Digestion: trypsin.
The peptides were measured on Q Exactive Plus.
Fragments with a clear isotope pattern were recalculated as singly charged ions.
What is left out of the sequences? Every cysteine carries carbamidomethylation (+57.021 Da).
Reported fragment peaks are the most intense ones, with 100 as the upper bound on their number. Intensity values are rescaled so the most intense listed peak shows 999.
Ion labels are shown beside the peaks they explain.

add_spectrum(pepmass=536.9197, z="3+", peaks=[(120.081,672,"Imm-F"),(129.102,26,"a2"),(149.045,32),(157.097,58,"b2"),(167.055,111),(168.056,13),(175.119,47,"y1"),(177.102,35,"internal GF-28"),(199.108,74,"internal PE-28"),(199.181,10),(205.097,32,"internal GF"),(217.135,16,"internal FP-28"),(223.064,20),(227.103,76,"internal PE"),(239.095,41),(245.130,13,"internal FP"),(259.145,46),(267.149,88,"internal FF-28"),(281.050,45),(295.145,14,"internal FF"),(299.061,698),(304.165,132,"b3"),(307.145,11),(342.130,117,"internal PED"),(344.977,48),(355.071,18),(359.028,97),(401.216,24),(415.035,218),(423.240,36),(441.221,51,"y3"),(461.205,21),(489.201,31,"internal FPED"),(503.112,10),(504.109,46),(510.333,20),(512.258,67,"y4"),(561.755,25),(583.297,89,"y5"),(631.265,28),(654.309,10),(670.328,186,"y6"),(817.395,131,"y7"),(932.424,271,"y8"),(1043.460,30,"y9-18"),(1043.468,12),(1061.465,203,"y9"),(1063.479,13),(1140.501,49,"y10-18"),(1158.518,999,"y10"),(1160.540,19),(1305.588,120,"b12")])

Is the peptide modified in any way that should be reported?
No, none to report.

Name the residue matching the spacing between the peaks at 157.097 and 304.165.
Spacing 147.068 -> phenylalanine (F), residue mass 147.068.

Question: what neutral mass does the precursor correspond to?
The expression (m/z − 1.00728) × 3 evaluates to 1607.737 Da.

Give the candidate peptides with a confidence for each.
VGFFPEDFSAAHER
Assignment confidence: near certain, 99%

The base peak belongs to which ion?
m/z 1158.518, ion y10, the last 10 residues (PEDFSAAHER), charge 1+.